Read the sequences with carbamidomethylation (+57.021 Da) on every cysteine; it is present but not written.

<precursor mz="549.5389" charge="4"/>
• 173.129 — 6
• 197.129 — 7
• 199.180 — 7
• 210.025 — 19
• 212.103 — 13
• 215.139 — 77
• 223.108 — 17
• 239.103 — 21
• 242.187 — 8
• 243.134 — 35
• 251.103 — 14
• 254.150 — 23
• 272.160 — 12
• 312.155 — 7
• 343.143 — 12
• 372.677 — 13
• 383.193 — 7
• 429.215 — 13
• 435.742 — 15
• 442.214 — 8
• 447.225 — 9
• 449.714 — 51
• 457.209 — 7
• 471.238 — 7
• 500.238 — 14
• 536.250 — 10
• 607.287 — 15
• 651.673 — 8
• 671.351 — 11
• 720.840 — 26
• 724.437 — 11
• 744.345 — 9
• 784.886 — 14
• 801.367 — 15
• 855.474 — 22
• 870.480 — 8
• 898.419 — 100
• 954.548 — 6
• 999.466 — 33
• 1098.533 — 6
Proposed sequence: LEGTLLKPNMVTPGHACTQK (99%)
Mods: only the fixed ones; Chemical formula: C94H159N27O29S2; Bonds covered: 10 of 19; Protein match: Fructose-bisphosphate aldolase A (ALDOA, P04075); Species: Homo sapiens; Residues whose order the peaks leave open: L1-E2, G3-L6, P8-M10, C17-K20
Assignments:
  212.10 PN internal
  215.14 a2
  242.19 LK internal
  243.13 b2
  272.16 a3
  343.14 PNM internal
  372.68 y6^2
  383.19 b4-H2O
  429.22 MVTP internal
  442.21 PNMV internal
  449.71 y8^2
  471.24 KPNM internal
  500.24 y9^2
  536.25 y4
  607.29 y5
  651.67 y18^3
  720.84 y13^2
  744.35 y6
  784.89 y14^2
  801.37 y7
  898.42 y8
  999.47 y9
  1098.53 y10

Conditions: The biological material was derived from Homo sapiens. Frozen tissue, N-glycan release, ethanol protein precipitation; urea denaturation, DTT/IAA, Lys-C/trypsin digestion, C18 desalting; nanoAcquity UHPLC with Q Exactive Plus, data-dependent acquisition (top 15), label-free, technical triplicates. The sample: material: lung tissue; clinical group: lung adenocarcinoma tumor; method: nanoLC-MS/MS, Q Exactive Plus, data-dependent, label-free. Fragmented using HCD.